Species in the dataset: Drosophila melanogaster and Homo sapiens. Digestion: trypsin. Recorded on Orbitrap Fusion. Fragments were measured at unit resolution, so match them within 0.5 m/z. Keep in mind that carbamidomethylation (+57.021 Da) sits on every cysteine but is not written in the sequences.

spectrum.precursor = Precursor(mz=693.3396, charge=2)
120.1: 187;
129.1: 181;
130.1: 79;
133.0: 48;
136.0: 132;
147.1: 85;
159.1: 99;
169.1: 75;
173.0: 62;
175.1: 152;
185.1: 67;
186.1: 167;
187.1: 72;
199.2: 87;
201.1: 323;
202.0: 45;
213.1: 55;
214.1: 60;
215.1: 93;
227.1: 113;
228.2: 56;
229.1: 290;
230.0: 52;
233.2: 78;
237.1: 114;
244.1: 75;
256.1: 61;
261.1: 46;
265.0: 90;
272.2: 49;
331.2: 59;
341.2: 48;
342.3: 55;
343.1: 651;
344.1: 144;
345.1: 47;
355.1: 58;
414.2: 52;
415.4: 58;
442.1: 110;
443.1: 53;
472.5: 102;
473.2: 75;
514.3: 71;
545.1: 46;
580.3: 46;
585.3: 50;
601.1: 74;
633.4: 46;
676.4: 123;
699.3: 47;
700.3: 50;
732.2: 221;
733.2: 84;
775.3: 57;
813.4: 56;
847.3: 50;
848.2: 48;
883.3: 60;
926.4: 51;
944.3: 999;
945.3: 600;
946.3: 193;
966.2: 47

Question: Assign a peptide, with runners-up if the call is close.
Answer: DINVPDMSPLER (confidence 0.99)

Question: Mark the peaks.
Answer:
* 175.1 = y1+
* 201.1 = a2+
* 229.1 = b2+
* 343.1 = b3+
* 414.2 = a4+
* 442.1 = b4+
* 514.3 = y4+
* 601.1 = y5+
* 732.2 = y6+
* 733.2 = y6+ isotope
* 847.3 = y7+
* 926.4 = y8-H2O+
* 944.3 = y8+
* 945.3 = y8+ isotope